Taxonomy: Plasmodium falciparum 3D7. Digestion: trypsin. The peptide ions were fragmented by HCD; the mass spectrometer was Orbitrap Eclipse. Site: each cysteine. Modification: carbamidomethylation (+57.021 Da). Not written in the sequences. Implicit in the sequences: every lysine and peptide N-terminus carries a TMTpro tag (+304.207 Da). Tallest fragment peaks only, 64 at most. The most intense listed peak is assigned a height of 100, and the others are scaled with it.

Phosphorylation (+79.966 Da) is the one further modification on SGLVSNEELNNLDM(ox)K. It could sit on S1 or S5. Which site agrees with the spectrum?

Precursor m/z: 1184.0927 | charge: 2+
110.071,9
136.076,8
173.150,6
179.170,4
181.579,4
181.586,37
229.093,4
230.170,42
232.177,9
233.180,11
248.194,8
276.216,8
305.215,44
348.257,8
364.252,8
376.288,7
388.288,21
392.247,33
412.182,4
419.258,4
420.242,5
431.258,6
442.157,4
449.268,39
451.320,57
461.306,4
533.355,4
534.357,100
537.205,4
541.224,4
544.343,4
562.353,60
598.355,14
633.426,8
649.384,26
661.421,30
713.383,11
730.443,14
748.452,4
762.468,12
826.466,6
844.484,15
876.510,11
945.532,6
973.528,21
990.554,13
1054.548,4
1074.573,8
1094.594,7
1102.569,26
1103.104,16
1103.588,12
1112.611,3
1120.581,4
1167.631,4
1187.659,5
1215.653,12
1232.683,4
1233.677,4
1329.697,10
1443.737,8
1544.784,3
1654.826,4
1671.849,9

It sits on S5: SGLVS(ph)NEELNNLDM(ox)K. What is seen for b1 at 392.247, b2 at 449.268 and b3 at 562.353 fits S5 and does not fit S1.

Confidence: 99%
Assignments: 229.093 is internal NN, 305.215 is cleaved tag, 364.252 is a1, 392.247 is b1, 431.258 is b2-H2O, 449.268 is b2, 451.320 is y1, 534.357 is a3, 544.343 is b3-H2O, 562.353 is b3, 598.355 is y2, 633.426 is a4, 649.384 is y3-CH4SO, 661.421 is b4, 713.383 is y3, 730.443 is b5-H3PO4, 762.468 is y4-CH4SO, 826.466 is y4, 844.484 is b6-H3PO4, 876.510 is y5-CH4SO, 973.528 is b7-H3PO4, 990.554 is y6-CH4SO, 1054.548 is y6, 1102.569 is b8-H3PO4, 1167.631 is y7, 1215.653 is b9-H3PO4, 1232.683 is y8-CH4SO, 1233.677 is y8-CH4SO iso1, 1329.697 is b10-H3PO4, 1443.737 is b11-H3PO4, 1671.849 is b13-H3PO4